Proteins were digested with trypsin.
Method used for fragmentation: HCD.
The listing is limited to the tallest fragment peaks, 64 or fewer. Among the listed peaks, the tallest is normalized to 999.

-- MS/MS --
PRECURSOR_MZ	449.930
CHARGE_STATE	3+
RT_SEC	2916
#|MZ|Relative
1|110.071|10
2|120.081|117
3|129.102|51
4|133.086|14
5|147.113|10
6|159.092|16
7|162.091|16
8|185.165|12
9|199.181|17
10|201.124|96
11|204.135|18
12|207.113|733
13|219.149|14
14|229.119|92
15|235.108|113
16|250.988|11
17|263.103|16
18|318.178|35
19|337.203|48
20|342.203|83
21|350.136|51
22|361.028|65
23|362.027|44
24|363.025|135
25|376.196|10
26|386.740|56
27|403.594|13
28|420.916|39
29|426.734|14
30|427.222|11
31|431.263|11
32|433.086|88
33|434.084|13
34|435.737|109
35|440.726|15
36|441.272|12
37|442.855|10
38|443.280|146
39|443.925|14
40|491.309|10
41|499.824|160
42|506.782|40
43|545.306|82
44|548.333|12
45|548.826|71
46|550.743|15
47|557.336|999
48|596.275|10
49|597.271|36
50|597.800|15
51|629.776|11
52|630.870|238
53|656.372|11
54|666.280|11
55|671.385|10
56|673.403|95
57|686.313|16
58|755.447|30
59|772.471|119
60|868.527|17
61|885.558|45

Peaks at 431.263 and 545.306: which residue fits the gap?
The spacing comes out at 114.043. That corresponds to asparagine (N), residue mass 114.043.

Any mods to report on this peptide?
No.

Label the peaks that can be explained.
120.081 imm(F); 129.102 y1-H2O+; 147.113 y1+; 201.124 int DL-CO; 204.135 y2+; 207.113 a2+; 229.119 int DL; 235.108 b2+; 263.103 int FD; 318.178 y3+; 337.203 y6++; 342.203 int DLL; 350.136 b3+; 386.740 y7++; 420.916 y11+++; 431.263 y4+; 441.272 int DLLV; 443.280 y8++; 443.925 parent-H2O+++; 491.309 y9-NH3++; 499.824 y9++; 545.306 y5+; 548.333 y10-H2O++; 548.826 y10-NH3++; 557.336 y10++; 630.870 y11++; 656.372 y6-NH3+; 673.403 y6+; 755.447 y7-NH3+; 772.471 y7+; 868.527 y8-NH3+; 885.558 y8+

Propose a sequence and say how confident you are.
- SFDLLVKNLNGK (prob. 90%)